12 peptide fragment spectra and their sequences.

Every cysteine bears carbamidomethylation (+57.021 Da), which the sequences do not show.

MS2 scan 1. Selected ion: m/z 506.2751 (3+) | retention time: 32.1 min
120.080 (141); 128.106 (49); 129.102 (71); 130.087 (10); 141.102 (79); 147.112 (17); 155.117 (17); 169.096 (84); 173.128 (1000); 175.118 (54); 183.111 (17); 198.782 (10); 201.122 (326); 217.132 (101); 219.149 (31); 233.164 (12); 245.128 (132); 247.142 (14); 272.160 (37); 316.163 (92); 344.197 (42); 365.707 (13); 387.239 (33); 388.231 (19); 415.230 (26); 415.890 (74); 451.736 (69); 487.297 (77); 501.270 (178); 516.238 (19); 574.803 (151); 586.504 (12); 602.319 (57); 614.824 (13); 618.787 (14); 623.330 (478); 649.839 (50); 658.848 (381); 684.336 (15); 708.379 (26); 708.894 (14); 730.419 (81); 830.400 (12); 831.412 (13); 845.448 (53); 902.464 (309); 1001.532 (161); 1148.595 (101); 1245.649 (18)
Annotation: y1+ +R = 175.12 | y3+ +NV = 388.23 | y4+ +V = 487.30 | y5+ +D = 602.32 | y6+ +K = 730.42 | y7+ +D = 845.45 | y8+ +G = 902.46 | y8++ = 451.74 | y9+ +V = 1001.53 | y9++ = 501.27 | y10+ +F = 1148.60 | y10++ = 574.80 | y11+ +P = 1245.65 | y11++ = 623.33 | y11+++ = 415.89 | y12++ +A = 658.85 | y13++ +V = 708.38 | b2+ +TV = 201.12 | b3+ +A = 272.16 | y12-H2O++ = 649.84 | b2-H2O+ = 183.11 | a2+ = 173.13 | int(AP-CO) = 141.10 | int(AP) = 169.10 | int(PF-CO) = 217.13 | int(FV-CO) = 219.15 | int(PF) = 245.13 | int(FV) = 247.14 | int(APF) = 316.16 | int(PFV) = 344.20 | int(VAPF) = 415.23 | immonium F = 120.08
Sequence: TVAPFVGDKDVNVR
Conf.: 99%
Next best: nothing close

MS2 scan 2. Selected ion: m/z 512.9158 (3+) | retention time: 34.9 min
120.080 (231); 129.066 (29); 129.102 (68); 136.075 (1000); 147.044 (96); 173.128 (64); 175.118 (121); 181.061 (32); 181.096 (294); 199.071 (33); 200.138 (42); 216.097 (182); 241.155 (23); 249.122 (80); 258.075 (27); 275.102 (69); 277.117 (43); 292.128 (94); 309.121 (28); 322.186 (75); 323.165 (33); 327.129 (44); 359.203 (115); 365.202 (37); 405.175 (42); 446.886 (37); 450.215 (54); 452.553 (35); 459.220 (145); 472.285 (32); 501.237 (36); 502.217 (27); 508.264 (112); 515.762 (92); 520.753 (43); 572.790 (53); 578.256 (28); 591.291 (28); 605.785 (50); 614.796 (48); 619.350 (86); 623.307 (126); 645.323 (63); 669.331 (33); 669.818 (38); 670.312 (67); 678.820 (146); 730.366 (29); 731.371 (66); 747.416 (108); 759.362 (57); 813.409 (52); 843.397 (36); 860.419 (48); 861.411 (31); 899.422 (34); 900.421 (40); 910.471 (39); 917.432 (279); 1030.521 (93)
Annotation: y1+ +R = 175.12 | y2+ +F = 322.19 | y3+ +W = 508.26 | y4+ +H = 645.32 | y4++ = 323.17 | y5+ +N = 759.36 | y6+ +T = 860.42 | y7+ +G = 917.43 | y7++ = 459.22 | y8+ +I = 1030.52 | y8++ = 515.76 | y10++ +TN = 623.31 | b2+ +YQ = 292.13 | y7-H2O+ = 899.42 | y7-H2O++ = 450.22 | y10-NH3++ = 614.80 | y11-NH3++ = 678.82 | b2-NH3+ = 275.10 | int(TN) = 216.10 | immonium F = 120.08 | immonium Y = 136.08
Sequence: YQTNIGTNHWFR
Conf.: 99%
Next best: nothing close

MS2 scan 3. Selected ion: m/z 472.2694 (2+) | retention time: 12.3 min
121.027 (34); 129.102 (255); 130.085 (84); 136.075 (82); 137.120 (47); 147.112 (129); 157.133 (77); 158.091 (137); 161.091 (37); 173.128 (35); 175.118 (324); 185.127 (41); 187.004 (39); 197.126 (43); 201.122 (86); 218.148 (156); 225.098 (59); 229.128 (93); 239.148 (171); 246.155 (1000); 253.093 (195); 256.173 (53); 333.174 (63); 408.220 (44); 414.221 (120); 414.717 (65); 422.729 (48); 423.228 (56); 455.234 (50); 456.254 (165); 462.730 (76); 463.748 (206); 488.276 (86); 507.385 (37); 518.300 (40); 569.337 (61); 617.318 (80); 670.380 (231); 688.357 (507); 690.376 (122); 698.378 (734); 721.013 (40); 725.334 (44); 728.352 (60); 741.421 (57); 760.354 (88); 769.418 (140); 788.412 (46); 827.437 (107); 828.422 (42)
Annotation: y1+ +R = 175.12 | y2+ +A = 246.16 | y4+ +LE = 488.28 | y5+ +E = 617.32 | y6+ +A = 688.36 | y7++ +R = 422.73 | b2+ +VR = 256.17 | b4+ +AE = 456.25 | b5+ +L = 569.34 | b6+ +E = 698.38 | b7+ +A = 769.42 | y1-NH3+ = 158.09 | y2-NH3+ = 229.13 | y7-NH3+ = 827.44 | y7-NH3++ = 414.22 | b2-NH3+ = 239.15 | a6+ = 670.38 | a7+ = 741.42 | parent-NH3++ = 463.75
Sequence: VRAELEAR
Conf.: 99%
Next best: nothing close

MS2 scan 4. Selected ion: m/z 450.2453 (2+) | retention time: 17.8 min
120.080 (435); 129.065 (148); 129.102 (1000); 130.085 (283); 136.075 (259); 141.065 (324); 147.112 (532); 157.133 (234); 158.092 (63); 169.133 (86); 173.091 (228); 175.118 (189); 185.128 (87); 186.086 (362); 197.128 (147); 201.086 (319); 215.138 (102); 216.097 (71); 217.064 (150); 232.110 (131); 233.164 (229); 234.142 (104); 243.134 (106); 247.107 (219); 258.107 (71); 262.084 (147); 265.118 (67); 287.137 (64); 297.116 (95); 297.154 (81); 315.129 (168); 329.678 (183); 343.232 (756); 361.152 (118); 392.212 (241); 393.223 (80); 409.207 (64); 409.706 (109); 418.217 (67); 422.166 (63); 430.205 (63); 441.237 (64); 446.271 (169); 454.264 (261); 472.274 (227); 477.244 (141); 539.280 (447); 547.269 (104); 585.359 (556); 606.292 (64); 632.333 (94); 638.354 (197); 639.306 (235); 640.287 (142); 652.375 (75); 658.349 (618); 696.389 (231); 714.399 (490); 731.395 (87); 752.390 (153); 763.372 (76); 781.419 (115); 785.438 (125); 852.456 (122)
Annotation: y1+ +K = 147.11 | y3+ +PV = 343.23 | y4+ +E = 472.27 | y5+ +I = 585.36 | y6+ +E = 714.40 | y7+ +A = 785.44 | y7++ = 393.22 | b3+ +GGA = 186.09 | b4+ +E = 315.13 | y1-H2O+ = 129.10 | y1-NH3+ = 130.09 | y4-H2O+ = 454.26 | y6-H2O+ = 696.39 | b4-H2O+ = 297.12 | a3+ = 158.09 | parent-H2O++ = 441.24 | int(GAE) = 258.11
Sequence: GGAEIEPVK
Conf.: 99%
Next best: nothing close

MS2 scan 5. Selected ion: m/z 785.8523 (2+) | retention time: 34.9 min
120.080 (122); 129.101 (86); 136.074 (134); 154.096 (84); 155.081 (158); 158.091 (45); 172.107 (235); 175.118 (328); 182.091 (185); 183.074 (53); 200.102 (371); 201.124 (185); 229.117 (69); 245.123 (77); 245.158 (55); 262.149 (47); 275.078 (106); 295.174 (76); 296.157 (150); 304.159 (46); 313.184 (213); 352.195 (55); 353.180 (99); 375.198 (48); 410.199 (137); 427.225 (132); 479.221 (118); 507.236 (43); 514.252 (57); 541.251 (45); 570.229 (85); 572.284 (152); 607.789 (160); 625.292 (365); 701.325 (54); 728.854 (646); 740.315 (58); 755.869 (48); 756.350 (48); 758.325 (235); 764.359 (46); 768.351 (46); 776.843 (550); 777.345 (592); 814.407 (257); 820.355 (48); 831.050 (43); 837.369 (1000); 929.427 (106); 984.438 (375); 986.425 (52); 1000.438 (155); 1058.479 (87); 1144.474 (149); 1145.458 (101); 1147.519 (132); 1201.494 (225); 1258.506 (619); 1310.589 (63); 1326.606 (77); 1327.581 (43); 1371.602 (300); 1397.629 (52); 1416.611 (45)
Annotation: y1+ +R = 175.12 | y2+ +E = 304.16 | y3+ +A = 375.20 | y5+ +SY = 625.29 | y6+ +D = 740.32 | y7+ +P = 837.37 | y8+ +F = 984.44 | y9+ +C = 1144.47 | y10+ +G = 1201.49 | y11+ +G = 1258.51 | y12+ +L = 1371.60 | b2+ +QA = 200.10 | b3+ +L = 313.18 | b5+ +GG = 427.23 | y1-NH3+ = 158.09 | y7-NH3+ = 820.36 | b2-H2O+ = 182.09 | b2-NH3+ = 183.07 | b3-H2O+ = 295.17 | b3-NH3+ = 296.16 | b4-H2O+ = 352.20 | b4-NH3+ = 353.18 | b5-NH3+ = 410.20 | b6-NH3+ = 570.23 | a2+ = 172.11 | parent-H2O++ = 776.84 | parent-NH3++ = 777.35 | int(GGC) = 275.08 | immonium F = 120.08 | immonium Y = 136.07
Sequence: QALGGCFPDSYAER
Conf.: 99%
Next best: nothing close

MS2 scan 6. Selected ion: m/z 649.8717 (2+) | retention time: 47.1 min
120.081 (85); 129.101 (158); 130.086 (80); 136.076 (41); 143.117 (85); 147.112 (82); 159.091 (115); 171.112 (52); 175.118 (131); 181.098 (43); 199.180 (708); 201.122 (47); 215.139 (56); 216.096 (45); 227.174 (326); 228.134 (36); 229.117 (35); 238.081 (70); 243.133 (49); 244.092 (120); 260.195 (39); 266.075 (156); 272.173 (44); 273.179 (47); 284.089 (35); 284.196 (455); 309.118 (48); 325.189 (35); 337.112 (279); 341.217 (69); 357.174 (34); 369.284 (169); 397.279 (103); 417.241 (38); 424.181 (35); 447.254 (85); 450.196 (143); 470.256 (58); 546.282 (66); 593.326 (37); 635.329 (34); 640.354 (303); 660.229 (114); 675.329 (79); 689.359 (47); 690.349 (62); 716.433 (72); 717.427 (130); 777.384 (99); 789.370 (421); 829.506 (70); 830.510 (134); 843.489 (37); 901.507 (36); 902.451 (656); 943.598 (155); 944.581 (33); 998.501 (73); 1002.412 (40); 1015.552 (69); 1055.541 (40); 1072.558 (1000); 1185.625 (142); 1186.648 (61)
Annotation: y1+ +R = 175.12 | y3+ +LE = 417.24 | y4+ +E = 546.28 | y5+ +E = 675.33 | y6+ +N = 789.37 | y7+ +I = 902.45 | y8+ +I = 1015.55 | y9+ +G = 1072.56 | y10+ +L = 1185.63 | y10++ = 593.33 | b2+ +IL = 227.17 | b3+ +G = 284.20 | b4+ +I = 397.28 | y8-NH3+ = 998.50 | y9-NH3+ = 1055.54 | a2+ = 199.18 | a4+ = 369.28 | int(LG-CO) = 143.12 | int(LG) = 171.11 | int(EL-CO) = 215.14 | int(NE-CO) = 216.10 | int(IN) = 228.13 | int(EL) = 243.13 | int(NE) = 244.09 | int(IIN) = 341.22 | int(INE) = 357.17 | int(IINE) = 470.26
Sequence: ILGIINEELER
Conf.: 99%
Next best: nothing close

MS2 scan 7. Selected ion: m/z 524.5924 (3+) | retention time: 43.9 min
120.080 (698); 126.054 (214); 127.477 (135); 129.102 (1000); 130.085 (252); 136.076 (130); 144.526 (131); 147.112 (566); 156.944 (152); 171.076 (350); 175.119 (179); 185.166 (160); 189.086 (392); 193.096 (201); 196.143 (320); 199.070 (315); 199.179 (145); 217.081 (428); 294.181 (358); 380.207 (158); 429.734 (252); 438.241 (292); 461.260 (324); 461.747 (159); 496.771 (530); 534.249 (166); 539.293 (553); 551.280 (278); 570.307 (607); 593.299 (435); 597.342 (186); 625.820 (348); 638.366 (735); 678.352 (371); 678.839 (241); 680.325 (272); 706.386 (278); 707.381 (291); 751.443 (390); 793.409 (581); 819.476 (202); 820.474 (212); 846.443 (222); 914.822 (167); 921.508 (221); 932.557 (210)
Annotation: y1+ +K = 147.11 | y2+ +F = 294.18 | y4+ +QE = 551.28 | y5+ +E = 680.33 | y6+ +L = 793.41 | y7+ +K = 921.51 | y7++ = 461.26 | y8++ +A = 496.77 | y9++ +F = 570.31 | y11++ +SE = 678.35 | b2+ +ES = 217.08 | y1-H2O+ = 129.10 | y1-NH3+ = 130.09 | y4-NH3+ = 534.25 | y10-H2O++ = 625.82 | b2-H2O+ = 199.07 | a2+ = 189.09 | immonium F = 120.08
Sequence: ESSEFAKLEQEFK
Conf.: 99%
Next best: nothing close

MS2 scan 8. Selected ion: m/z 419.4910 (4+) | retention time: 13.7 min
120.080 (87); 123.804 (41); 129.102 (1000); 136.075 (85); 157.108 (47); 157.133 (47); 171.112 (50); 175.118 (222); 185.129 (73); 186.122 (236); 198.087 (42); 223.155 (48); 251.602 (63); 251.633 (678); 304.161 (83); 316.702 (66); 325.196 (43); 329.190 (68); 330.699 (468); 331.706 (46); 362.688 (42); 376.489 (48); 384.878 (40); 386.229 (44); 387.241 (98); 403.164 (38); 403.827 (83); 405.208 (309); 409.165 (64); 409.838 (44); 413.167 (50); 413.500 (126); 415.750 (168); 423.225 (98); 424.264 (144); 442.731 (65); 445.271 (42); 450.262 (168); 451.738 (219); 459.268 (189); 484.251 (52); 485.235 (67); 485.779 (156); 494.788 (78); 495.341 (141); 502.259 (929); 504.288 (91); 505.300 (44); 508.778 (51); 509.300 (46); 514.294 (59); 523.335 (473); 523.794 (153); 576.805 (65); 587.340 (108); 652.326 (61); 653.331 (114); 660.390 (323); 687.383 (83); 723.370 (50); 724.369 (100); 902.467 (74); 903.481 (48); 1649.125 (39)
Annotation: y1+ +R = 175.12 | y2+ +E = 304.16 | y3+ +T = 405.21 | y4+ +P = 502.26 | y4++ = 251.63 | y6+ +GK = 687.38 | y8++ +SA = 423.23 | y9+ +G = 902.47 | y9++ = 451.74 | y11++ +HI = 576.81 | y11+++ = 384.88 | b3+ +RPA = 325.20 | b4+ +V = 424.26 | b5+ +V = 523.34 | b6+ +H = 660.39 | b6++ = 330.70 | b7++ +I = 387.24 | b8++ +G = 415.75 | b9++ +S = 459.27 | b10++ +A = 494.79 | b12++ +GK = 587.34 | y1-H2O+ = 157.11 | y4-H2O+ = 484.25 | y4-NH3+ = 485.24 | y9-H2O++ = 442.73 | b9-H2O++ = 450.26 | b10-H2O++ = 485.78 | b11-H2O++ = 514.29 | a5+ = 495.34 | int(AV) = 171.11 | int(GK) = 186.12 | int(PAVVH) = 504.29
Sequence: RPAVVHIGSAGKPTER
Conf.: 99%
Next best: nothing close

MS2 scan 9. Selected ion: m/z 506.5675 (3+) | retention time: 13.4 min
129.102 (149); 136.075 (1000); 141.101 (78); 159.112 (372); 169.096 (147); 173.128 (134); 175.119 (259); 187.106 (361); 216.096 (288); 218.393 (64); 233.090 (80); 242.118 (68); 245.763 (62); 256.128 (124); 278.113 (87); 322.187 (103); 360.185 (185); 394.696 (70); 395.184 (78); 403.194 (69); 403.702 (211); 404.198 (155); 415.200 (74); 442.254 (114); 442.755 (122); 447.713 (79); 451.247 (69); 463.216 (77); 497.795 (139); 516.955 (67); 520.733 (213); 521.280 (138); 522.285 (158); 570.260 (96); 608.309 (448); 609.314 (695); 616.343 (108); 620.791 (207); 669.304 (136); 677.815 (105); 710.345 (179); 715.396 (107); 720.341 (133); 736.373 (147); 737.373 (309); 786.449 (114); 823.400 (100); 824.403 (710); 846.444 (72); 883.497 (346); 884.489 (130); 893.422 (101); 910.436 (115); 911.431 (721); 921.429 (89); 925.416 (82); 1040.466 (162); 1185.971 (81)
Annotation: y1+ +R = 175.12 | y5+ = 710.35 | y7++ +SQ = 463.22 | y8+ +D = 1040.47 | y8++ = 520.73 | y10++ +TV = 620.79 | y11++ +N = 677.82 | b2+ +YN = 278.11 | y11-NH3++ = 669.30 | immonium Y = 136.08
Sequence: YNTVDSQYKEDR
Conf.: 99%
Next best: nothing close

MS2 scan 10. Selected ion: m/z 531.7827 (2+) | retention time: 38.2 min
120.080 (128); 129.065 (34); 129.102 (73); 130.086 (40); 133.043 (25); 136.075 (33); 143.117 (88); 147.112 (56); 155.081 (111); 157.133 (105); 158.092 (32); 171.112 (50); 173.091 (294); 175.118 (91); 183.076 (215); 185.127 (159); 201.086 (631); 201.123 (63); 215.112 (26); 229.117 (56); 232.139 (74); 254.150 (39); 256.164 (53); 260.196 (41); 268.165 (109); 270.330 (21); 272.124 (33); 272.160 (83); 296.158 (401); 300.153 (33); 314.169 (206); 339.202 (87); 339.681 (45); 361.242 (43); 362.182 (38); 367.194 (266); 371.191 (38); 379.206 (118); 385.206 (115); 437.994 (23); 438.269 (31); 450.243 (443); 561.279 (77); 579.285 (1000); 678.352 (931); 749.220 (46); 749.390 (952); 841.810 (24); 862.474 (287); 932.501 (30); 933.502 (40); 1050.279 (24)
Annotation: y1+ +R = 175.12 | y2+ +G = 232.14 | y3+ +F = 379.21 | y4+ +A = 450.24 | y5+ +E = 579.29 | y6+ +V = 678.35 | y6++ = 339.68 | y7+ +A = 749.39 | y8+ +L = 862.47 | y9+ +A = 933.50 | b2+ +EA = 201.09 | b3+ +L = 314.17 | b4+ +A = 385.21 | y1-NH3+ = 158.09 | y2-NH3+ = 215.11 | y3-NH3+ = 362.18 | y5-H2O+ = 561.28 | b2-H2O+ = 183.08 | b3-H2O+ = 296.16 | b4-H2O+ = 367.19 | a2+ = 173.09 | int(AV-CO) = 143.12 | int(AL-CO) = 157.13 | int(AV) = 171.11 | int(AL) = 185.13 | int(VE-CO) = 201.12 | int(VE) = 229.12 | int(ALA) = 256.16 | int(AVE) = 300.15 | int(AVEA) = 371.19 | immonium F = 120.08
Sequence: EALAVEAFGR
Conf.: 99%
Next best: nothing close

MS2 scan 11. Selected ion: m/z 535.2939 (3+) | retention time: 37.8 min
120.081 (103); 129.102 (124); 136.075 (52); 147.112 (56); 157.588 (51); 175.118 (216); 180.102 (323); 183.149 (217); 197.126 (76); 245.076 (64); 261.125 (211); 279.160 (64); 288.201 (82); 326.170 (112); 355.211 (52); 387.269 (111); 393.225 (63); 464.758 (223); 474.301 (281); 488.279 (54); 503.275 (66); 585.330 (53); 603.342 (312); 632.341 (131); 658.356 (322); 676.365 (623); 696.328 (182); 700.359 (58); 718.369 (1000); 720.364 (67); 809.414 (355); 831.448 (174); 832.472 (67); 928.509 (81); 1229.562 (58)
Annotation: y1+ +R = 175.12 | y2+ +I = 288.20 | y3+ +V = 387.27 | y4+ +S = 474.30 | y5+ +E = 603.34 | y6+ +D = 718.37 | y7+ +I = 831.45 | y8+ +P = 928.51 | y8++ = 464.76 | b6+ = 676.37 | y5-H2O+ = 585.33 | y6-H2O+ = 700.36 | b5-H2O++ = 279.16 | b6-H2O+ = 658.36 | int(DE) = 245.08 | int(M[+15.9949]L) = 261.13 | int(PID) = 326.17
Sequence: KVM[+15.9949]LSTPIDESVIR
Conf.: 99%
Next best: nothing close

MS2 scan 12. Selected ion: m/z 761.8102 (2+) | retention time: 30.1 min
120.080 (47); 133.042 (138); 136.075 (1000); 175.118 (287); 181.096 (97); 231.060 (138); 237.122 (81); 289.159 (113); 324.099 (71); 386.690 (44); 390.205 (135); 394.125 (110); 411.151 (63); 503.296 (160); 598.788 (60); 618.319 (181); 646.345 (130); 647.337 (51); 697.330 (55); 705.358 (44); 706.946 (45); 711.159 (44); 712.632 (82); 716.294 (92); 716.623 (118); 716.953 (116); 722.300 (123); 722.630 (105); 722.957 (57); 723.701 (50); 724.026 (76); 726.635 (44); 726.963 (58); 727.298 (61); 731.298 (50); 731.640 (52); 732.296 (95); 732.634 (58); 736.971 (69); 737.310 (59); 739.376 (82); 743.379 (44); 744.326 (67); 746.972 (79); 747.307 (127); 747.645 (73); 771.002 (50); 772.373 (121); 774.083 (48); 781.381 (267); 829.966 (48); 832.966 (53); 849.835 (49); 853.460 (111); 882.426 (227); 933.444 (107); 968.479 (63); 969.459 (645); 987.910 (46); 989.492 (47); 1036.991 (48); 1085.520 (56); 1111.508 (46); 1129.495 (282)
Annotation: y1+ +R = 175.12 | y3+ +GG = 289.16 | y4+ +T = 390.21 | y5+ +L = 503.30 | y6+ +D = 618.32 | y7+ +Y = 781.38 | y8+ +T = 882.43 | y9+ +S = 969.46 | y10+ +C = 1129.50 | b2+ +DD = 231.06 | b3+ +Y = 394.13 | int(YC) = 324.10 | immonium C(cam) = 133.04 | immonium Y = 136.08
Sequence: DDYCSTYDLTGGR
Conf.: 99%
Next best: nothing close

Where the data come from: The specimen is from Caenorhabditis elegans. Sample conditions: material: embryos; treatment: heat stress (26 °C); extract: GFP-Trap immunoprecipitation. Digestion: trypsin. Measured on Orbitrap Exploris 480 (HCD).